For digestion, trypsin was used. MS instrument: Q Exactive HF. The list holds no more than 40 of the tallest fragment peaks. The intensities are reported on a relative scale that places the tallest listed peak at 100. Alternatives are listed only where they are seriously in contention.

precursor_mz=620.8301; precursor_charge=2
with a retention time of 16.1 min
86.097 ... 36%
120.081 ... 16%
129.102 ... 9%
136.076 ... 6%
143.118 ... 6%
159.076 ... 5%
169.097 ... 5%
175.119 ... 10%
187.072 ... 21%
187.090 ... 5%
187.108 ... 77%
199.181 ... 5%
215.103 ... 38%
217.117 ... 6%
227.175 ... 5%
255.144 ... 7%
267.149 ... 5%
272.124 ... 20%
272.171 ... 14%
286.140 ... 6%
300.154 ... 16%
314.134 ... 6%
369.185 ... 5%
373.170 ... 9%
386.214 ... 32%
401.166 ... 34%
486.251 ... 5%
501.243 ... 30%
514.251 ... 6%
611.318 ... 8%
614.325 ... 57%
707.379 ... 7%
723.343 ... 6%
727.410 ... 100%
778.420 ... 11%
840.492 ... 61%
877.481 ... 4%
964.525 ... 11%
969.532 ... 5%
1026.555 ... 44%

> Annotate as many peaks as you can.
175.119 y1+, 272.171 y2+, 386.214 y3+, 501.243 y4+, 614.325 y5+, 727.410 y6+, 840.492 y7+, 969.532 y8+, 1026.555 y9+, 215.103 b2+, 272.124 b3+, 401.166 b4+, 514.251 b5+, 255.144 y2-NH3+, 369.185 y3-NH3+, 187.108 a2+, 373.170 a4+, 159.076 internal GE-CO, 187.072 internal GE, 199.181 internal IL-CO, 227.175 internal IL, 286.140 internal VGE, 300.154 internal GEI, 86.097 immonium L/I

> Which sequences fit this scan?
DVGEILIDNPR
Chance of being right: 0.99

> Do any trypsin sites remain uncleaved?
Zero.

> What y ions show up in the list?
y1, y2, y3, y4, y5, y6, y7, y8 and y9.